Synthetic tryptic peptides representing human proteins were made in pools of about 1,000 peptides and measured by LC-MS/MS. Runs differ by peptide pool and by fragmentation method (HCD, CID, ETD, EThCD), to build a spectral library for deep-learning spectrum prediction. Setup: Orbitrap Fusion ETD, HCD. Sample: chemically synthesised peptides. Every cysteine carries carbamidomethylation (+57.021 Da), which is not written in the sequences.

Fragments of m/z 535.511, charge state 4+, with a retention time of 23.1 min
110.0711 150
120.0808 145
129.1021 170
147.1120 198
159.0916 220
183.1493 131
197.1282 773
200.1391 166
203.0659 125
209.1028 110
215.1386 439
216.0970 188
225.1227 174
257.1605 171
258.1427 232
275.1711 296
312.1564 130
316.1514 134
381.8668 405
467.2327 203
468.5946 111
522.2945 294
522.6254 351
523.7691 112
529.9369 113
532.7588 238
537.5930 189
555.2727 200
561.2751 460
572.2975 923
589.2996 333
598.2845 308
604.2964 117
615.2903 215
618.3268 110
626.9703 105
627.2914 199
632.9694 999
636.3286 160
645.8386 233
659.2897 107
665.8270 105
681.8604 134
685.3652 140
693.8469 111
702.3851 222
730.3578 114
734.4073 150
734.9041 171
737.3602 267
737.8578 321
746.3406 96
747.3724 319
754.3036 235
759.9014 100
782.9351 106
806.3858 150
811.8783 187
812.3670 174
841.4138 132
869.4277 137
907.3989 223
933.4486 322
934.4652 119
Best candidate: ELSQAHSDGAPLWNSRDQK
Match confidence: firm, 99%
PTMs: none | Chemical formula: C90H139N29O32 | Share of listed intensity explained: 55% | Cleavages seen: 12 of 18 | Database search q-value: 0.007
Peaks accounted for: 147.1120 -> y1; 275.1711 -> y2; 747.3724 -> y6; 933.4486 -> y7; 467.2327 -> y7(2+); 523.7691 -> y8(2+); 572.2975 -> y9(2+); 381.8668 -> y9(3+); 636.3286 -> y11(2+); 693.8469 -> y12(2+); 737.3602 -> y13(2+); 537.5930 -> y14(3+); 841.4138 -> y15(2+); 561.2751 -> y15(3+); 632.9694 -> y17(3+); 129.1021 -> y1-18; 257.1605 -> y2-18; 258.1427 -> y2-17; 730.3578 -> y6-17; 225.1227 -> b2-18; 312.1564 -> b3-18; 907.3989 -> b9-18; 215.1386 -> a2; 203.0659 -> int(SD); 209.1028 -> int(AH); 216.0970 -> int(SQ); 110.0711 -> imm H; 159.0916 -> imm W; 737.8578 -> y13(2+) M+1; 934.4652 -> y7 M+1